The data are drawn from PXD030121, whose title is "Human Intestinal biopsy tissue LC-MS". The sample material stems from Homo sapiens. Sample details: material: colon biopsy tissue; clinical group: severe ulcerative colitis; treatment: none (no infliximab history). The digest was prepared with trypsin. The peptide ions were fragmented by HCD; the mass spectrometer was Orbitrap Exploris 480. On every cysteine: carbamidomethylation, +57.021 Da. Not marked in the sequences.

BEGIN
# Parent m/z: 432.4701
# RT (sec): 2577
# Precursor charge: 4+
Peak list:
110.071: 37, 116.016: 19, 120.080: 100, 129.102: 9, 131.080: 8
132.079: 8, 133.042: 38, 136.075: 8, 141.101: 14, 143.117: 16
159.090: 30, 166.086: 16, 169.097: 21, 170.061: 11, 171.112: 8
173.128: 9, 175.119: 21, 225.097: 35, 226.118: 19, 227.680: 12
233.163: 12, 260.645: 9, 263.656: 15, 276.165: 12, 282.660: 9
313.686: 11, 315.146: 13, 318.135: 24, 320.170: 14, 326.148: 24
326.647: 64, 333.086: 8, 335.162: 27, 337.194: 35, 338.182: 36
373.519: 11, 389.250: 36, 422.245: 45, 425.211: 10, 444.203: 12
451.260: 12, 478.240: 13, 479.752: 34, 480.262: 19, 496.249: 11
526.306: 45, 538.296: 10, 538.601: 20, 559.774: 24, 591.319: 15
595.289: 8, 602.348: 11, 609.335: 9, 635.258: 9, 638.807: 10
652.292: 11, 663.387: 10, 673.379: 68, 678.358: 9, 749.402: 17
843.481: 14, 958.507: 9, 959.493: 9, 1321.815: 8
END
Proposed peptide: LSHISACDGIFHLTR [very high]
Molecular formula: C75H119N23O22S | Mass error: -6.2 ppm | Protein: Obg-like ATPase 1 (OLA1, Q9NTK5) | Protein's organism: Homo sapiens | Measured neutral mass: 1725.851 Da | Peptide ends: one end was not made by the enzyme | Order taken from the database: S2-H3, G9-I10
Fragment assignments: 175.119 y1; 276.165 y2; 389.250 y3; 526.306 y4; 263.656 y4²⁺; 673.379 y5; 337.194 y5²⁺; 843.481 y7; 422.245 y7²⁺; 958.507 y8; 479.752 y8²⁺; 320.170 y8³⁺; 559.774 y9²⁺; 373.519 y9³⁺; 595.289 y10²⁺; 638.807 y11²⁺; 538.601 y14³⁺; 338.182 b3; 451.260 b4; 538.296 b5; 609.335 b6; 260.645 b5-H2O²⁺; 591.319 b6-H2O; 173.128 a2; 143.117 internal-GI-CO; 171.112 internal-GI; 225.097 internal-SH; 333.086 internal-CDG; 425.211 internal-SHIS; 110.071 Imm-H; 120.080 Imm-F; 133.042 Imm-C(cam)